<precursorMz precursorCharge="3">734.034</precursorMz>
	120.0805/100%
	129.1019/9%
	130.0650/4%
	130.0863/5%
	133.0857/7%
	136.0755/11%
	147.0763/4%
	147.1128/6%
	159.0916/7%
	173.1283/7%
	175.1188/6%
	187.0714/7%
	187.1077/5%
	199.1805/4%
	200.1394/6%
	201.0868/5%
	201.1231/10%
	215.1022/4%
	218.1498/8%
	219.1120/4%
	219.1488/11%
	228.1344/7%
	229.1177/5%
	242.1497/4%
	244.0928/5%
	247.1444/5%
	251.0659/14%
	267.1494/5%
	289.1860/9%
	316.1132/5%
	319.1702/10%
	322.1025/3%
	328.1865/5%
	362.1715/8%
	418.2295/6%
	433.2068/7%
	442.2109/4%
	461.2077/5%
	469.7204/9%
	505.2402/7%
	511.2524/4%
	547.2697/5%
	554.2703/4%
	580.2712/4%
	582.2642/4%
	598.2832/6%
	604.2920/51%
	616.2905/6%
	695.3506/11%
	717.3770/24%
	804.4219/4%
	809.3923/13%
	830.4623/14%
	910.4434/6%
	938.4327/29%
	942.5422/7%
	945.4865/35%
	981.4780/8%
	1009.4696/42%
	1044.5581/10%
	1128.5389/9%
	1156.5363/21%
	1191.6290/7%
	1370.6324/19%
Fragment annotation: 120.0805 Imm-F; 129.1019 y1-H2O; 130.0863 y1-NH3; 136.0755 Imm-Y; 147.1128 y1; 187.0714 internal GE; 187.1077 internal VD-CO; 200.1394 y2-H2O; 201.0868 internal EA; 201.1231 y2-NH3; 215.1022 internal VD; 218.1498 y2; 219.1120 internal AF; 219.1488 internal FV-CO; 228.1344 internal LN; 229.1177 internal DL; 244.0928 internal NE; 247.1444 internal FV; 289.1860 y3; 316.1132 internal GEE; 328.1865 internal VDL; 362.1715 internal FVD; 418.2295 y4; 433.2068 internal AFVD; 461.2077 b7-NH3(2+); 469.7204 b7(2+); 505.2402 b8(2+); 547.2697 y5; 554.2703 a4; 582.2642 b4; 604.2920 y6; 695.3506 b5; 717.3770 y7; 809.3923 b6; 830.4623 y8; 910.4434 a7; 938.4327 b7; 945.4865 y9; 981.4780 a8; 1009.4696 b8; 1044.5581 y10; 1128.5389 a9; 1156.5363 b9; 1191.6290 y11; 1370.6324 b11
Rank 1: FRDYLNEAFVDLLGEEAAK
Confidence in the match: 99%
Chemical formula: C100H150N24O32
Theoretical neutral mass: 2199.0848 Da
Intensity explained: 84%
Bond coverage: 15 of 18
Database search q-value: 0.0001
Precursor neutral mass: 2199.080 Da
Residues whose order the peaks leave open: F1-Y4

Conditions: This one is from Marchantia polymorpha. The proteins underwent trypsin digestion. Instrument: Orbitrap Exploris 480; fragmentation: HCD.